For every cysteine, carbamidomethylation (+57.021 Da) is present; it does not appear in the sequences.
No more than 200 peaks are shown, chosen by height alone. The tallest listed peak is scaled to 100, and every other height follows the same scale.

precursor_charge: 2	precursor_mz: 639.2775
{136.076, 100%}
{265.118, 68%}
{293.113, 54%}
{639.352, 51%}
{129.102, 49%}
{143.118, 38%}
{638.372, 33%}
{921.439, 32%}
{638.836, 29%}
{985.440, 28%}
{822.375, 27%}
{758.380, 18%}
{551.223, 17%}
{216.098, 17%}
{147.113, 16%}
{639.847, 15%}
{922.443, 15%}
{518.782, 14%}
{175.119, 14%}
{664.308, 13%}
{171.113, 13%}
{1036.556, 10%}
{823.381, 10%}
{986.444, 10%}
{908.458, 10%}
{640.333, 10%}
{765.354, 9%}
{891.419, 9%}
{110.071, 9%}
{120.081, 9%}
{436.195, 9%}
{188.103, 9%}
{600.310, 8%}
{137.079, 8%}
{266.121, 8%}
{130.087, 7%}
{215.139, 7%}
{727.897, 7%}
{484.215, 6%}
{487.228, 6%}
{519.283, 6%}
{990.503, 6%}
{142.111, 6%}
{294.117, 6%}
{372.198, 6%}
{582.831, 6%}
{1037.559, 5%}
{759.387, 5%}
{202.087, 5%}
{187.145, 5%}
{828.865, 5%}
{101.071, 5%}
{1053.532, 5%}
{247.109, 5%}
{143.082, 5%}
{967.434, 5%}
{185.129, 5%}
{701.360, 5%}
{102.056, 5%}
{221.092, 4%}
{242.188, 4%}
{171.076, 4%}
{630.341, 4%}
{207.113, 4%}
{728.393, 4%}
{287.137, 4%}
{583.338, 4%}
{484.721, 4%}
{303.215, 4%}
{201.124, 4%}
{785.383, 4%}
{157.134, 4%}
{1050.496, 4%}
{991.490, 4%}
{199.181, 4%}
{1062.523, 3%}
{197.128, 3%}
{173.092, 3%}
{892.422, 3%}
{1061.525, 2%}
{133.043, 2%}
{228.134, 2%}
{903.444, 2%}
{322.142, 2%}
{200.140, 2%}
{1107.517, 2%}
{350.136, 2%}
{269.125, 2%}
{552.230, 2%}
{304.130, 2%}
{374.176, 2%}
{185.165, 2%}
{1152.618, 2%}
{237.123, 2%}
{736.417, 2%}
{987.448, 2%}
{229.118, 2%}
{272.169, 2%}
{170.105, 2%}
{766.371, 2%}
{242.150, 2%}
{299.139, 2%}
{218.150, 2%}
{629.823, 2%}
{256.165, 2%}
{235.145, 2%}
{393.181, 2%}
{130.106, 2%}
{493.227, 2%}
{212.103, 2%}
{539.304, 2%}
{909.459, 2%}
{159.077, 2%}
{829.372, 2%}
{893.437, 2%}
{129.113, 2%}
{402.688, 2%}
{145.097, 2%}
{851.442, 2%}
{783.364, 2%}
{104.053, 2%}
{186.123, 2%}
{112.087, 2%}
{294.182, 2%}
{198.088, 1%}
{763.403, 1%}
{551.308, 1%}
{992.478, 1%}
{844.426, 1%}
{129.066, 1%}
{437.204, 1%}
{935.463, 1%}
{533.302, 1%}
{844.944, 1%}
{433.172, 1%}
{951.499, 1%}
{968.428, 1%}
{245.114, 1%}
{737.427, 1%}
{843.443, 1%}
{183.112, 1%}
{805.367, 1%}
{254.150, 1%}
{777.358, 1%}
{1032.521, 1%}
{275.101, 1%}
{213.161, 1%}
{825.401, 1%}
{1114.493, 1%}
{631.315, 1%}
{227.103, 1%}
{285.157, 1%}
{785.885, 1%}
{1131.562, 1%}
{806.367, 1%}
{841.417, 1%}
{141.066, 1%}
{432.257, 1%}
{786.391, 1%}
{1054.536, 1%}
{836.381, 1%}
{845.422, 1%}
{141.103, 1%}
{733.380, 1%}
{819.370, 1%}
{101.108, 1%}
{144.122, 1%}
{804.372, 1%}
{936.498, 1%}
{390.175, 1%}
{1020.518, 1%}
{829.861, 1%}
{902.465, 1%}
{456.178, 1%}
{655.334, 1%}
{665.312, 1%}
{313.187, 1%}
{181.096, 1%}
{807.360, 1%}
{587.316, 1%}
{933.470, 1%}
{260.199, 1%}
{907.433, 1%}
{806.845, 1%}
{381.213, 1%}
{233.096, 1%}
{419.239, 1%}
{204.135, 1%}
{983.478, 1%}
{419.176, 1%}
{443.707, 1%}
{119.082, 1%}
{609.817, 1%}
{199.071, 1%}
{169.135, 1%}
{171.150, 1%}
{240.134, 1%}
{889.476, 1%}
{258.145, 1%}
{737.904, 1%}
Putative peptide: YEYGTLDNM(ox)R
Confidence in the match: 0.99
PTMs: oxidation on M9 | Chemical formula: C54H80N14O20S | Precursor error: +0.8 ppm | Backbone bonds with an ion: 7 of 9 | From protein: Maltase-glucoamylase (MGAM, O43451) | Species: Homo sapiens
Ions assigned: 175.12 y1 +R | 436.20 y3 +NM(ox) | 551.22 y4 +D | 664.31 y5 +L | 765.35 y6 +T | 822.38 y7 +G | 985.44 y8 +Y | 493.23 y8++ | 293.11 b2 +YE | 456.18 b3 +Y | 372.20 y3-CH4SO | 487.23 y4-CH4SO | 600.31 y5-CH4SO | 701.36 y6-CH4SO | 374.18 y6-H2O++ | 758.38 y7-CH4SO | 804.37 y7-H2O | 402.69 y7-H2O++ | 921.44 y8-CH4SO | 967.43 y8-H2O | 484.22 y8-H2O++ | 275.10 b2-H2O | 265.12 a2 | 141.07 internal-GT-H2O | 159.08 internal-GT | 187.15 internal-TL-CO | 197.13 internal-TL-H2O | 201.12 internal-LD-CO | 215.14 internal-TL | 221.09 internal-YG | 229.12 internal-LD | 350.14 internal-EYG | 102.06 imm. E | 104.05 imm. M | 112.09 imm. R-NH3 | 129.11 imm. R | 136.08 imm. Y | 137.08 imm. Y 13C | 266.12 a2 13C | 294.12 b2 13C | 484.72 y8-H2O++ 13C | 552.23 y4 13C | 665.31 y5 13C | 759.39 y7-CH4SO 13C | 823.38 y7 13C | 922.44 y8-CH4SO 13C | 986.44 y8 13C | 987.45 y8 13C2

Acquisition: The sample was digested using trypsin.